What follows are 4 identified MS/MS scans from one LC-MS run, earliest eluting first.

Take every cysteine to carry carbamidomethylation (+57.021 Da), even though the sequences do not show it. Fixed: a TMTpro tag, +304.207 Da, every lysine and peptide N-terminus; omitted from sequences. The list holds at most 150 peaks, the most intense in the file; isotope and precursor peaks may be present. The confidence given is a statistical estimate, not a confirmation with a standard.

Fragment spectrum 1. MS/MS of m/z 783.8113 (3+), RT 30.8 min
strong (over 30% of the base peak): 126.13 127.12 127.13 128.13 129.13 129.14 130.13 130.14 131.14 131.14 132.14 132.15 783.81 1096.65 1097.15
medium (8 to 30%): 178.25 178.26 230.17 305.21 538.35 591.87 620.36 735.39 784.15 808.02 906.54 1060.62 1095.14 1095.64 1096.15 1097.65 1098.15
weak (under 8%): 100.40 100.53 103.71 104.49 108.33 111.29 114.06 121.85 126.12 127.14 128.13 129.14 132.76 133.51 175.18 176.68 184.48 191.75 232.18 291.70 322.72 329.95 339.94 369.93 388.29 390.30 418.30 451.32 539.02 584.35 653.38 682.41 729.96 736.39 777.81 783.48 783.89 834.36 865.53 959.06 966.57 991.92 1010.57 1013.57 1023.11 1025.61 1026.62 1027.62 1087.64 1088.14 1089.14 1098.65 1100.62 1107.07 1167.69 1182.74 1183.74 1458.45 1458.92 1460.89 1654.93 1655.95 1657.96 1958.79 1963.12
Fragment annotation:
* 126.12 = reporter ion
* 126.13 = reporter ion
* 127.12 = reporter ion
* 127.13 = reporter ion
* 127.14 = reporter ion
* 128.13 = reporter ion
* 128.13 = reporter ion
* 129.13 = reporter ion
* 129.14 = reporter ion
* 129.14 = reporter ion
* 130.13 = reporter ion
* 130.14 = reporter ion
* 131.14 = reporter ion
* 131.14 = reporter ion
* 132.14 = reporter ion
* 132.15 = reporter ion
* 305.21 = intact tag
* 390.30 = a1+
* 418.30 = b1+
* 451.32 = y1+
* 538.35 = y2+
* 584.35 = b5++
* 591.87 = y5++
* 620.36 = b3+
* 653.38 = y3+
* 735.39 = b4+
* 736.39 = b4+ isotope
* 777.81 = prec-H2O+++
* 783.81 = prec+++
* 784.15 = prec+++ isotope
* 808.02 = y6++
* 865.53 = y7++
* 906.54 = b8++
* 966.57 = y9++
* 1167.69 = b5+
* 1182.74 = y5+
* 1183.74 = y5+ isotope
Interpretation: LSDDKPKDSK, very high, 99%
Modifications: only the fixed ones
Precursor mass error: +2.7 ppm
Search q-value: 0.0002
Protein: Peptidyl-prolyl cis-trans isomerase FKBP3 (Fkbp3, Q62446)

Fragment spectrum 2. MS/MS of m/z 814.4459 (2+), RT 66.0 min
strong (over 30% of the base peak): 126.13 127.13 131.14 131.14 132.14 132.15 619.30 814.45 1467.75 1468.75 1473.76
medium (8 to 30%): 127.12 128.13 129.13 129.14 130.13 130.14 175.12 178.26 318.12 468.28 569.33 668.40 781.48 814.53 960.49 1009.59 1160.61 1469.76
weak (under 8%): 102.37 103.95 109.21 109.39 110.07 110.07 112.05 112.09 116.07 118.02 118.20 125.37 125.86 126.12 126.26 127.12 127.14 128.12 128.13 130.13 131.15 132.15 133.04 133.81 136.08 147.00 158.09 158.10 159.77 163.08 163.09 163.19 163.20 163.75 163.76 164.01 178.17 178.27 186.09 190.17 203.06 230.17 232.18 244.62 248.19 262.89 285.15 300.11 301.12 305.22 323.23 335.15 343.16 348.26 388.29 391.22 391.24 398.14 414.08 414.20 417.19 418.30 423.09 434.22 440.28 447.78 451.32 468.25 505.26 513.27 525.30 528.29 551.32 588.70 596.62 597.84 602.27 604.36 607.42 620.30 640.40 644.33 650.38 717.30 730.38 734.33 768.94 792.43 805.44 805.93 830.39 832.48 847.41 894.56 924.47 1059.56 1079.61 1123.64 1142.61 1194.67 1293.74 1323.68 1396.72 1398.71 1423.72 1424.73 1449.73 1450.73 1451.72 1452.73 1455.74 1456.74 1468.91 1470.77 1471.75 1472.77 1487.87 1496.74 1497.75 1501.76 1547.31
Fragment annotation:
* 112.09 = R-NH3 immonium
* 126.12 = reporter ion
* 126.13 = reporter ion
* 127.12 = reporter ion
* 127.12 = reporter ion
* 127.13 = reporter ion
* 127.14 = reporter ion
* 128.12 = reporter ion
* 128.13 = reporter ion
* 128.13 = reporter ion
* 129.13 = reporter ion
* 129.14 = reporter ion
* 130.13 = reporter ion
* 130.13 = reporter ion
* 130.14 = reporter ion
* 131.14 = reporter ion
* 131.14 = reporter ion
* 131.15 = reporter ion
* 132.14 = reporter ion
* 132.15 = reporter ion
* 132.15 = reporter ion
* 133.04 = C(cam) immonium
* 136.08 = Y immonium
* 158.09 = y1-NH3+
* 175.12 = y1+
* 186.09 = internal NA
* 285.15 = internal NAV
* 301.12 = internal DNA
* 305.22 = intact tag
* 318.12 = y2-NH3+
* 335.15 = y2+
* 343.16 = internal LDN
* 414.20 = internal LDNA
* 417.19 = y3-NH3+
* 434.22 = y3+
* 440.28 = a1+
* 468.28 = b1+
* 505.26 = y4+
* 551.32 = b2-H2O+
* 569.33 = b2+
* 602.27 = y5-NH3+
* 619.30 = y5+
* 620.30 = y5+ isotope
* 640.40 = a3+
* 650.38 = b3-H2O+
* 668.40 = b3+
* 717.30 = y6-NH3+
* 734.33 = y6+
* 781.48 = b4+
* 805.44 = prec-H2O++
* 814.45 = prec++
* 830.39 = y7-NH3+
* 847.41 = y7+
* 894.56 = b5+
* 960.49 = y8+
* 1009.59 = b6+
* 1059.56 = y9+
* 1123.64 = b7+
* 1142.61 = y10-H2O+
* 1160.61 = y10+
* 1194.67 = b8+
* 1293.74 = b9+
Interpretation: YTVILDNAVCR, very high, 99%
Modifications: only the fixed ones
Precursor mass error: +3.0 ppm
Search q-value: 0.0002
Protein: Titin (Ttn, A2ASS6)

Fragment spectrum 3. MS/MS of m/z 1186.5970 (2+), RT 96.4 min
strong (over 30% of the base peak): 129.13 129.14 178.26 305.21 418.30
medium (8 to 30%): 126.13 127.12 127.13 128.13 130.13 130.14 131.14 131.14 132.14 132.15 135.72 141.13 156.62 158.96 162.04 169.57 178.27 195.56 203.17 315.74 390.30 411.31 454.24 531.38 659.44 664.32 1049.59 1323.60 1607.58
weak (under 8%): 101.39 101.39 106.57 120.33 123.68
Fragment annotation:
* 126.13 = reporter ion
* 127.12 = reporter ion
* 127.13 = reporter ion
* 128.13 = reporter ion
* 129.13 = reporter ion
* 129.14 = reporter ion
* 130.13 = reporter ion
* 130.14 = reporter ion
* 131.14 = reporter ion
* 131.14 = reporter ion
* 132.14 = reporter ion
* 132.15 = reporter ion
* 305.21 = intact tag
* 390.30 = a1+
* 418.30 = b1+
* 531.38 = b2+
* 659.44 = b3+
* 1049.59 = b6+
* 1323.60 = y11+
Interpretation: LLQFQDLTGIESMEQCR, high, 90%
Modifications: only the fixed ones
Precursor mass error: -1.8 ppm
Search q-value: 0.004
Protein: FAS-associated factor 2 (Faf2, Q3TDN2)

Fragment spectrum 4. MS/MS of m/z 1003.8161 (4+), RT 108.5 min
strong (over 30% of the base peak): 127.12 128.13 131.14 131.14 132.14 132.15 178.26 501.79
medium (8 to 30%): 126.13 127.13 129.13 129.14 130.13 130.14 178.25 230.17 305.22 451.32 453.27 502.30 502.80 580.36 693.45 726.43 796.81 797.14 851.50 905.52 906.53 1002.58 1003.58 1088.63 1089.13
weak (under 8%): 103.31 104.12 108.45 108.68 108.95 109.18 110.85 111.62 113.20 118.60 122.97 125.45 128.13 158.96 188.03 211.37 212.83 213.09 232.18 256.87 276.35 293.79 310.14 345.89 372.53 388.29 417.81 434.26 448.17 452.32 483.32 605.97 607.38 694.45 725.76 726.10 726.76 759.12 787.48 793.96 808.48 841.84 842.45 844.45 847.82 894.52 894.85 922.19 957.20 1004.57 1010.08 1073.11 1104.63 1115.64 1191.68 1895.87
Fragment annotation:
* 126.13 = reporter ion
* 127.12 = reporter ion
* 127.13 = reporter ion
* 128.13 = reporter ion
* 128.13 = reporter ion
* 129.13 = reporter ion
* 129.14 = reporter ion
* 130.13 = reporter ion
* 130.14 = reporter ion
* 131.14 = reporter ion
* 131.14 = reporter ion
* 132.14 = reporter ion
* 132.15 = reporter ion
* 305.22 = intact tag
* 310.14 = internal PPD
* 434.26 = b1+
* 451.32 = y1+
* 452.32 = y1+ isotope
* 453.27 = y5++
* 501.79 = y6++
* 502.30 = y6++ isotope
* 502.80 = y6++ 2nd isotope
* 580.36 = y2+
* 607.38 = b5++
* 693.45 = y3+
* 694.45 = y3+ isotope
* 725.76 = b10+++
* 726.10 = b10+++ isotope
* 726.43 = b10+++ 2nd isotope
* 726.76 = b10+++ 3rd isotope
* 808.48 = y4+
* 905.52 = y5+
* 906.53 = y5+ isotope
Interpretation: ETVFKWLKDDVLYETETPPDLEK, high, 90%
Modifications: only the fixed ones
Precursor mass error: +2.8 ppm
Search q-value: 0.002
Protein: Myomesin 2 (Myom2, Q14BI5)

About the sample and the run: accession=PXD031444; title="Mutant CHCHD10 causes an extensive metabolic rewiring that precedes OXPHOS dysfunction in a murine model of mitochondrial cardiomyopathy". The sample was taken from Mus musculus. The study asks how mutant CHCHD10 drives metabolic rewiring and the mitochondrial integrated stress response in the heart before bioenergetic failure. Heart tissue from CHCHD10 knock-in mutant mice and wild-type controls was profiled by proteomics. The sample: material: heart. Digested with trypsin. Acquired on Orbitrap Fusion Lumos with HCD.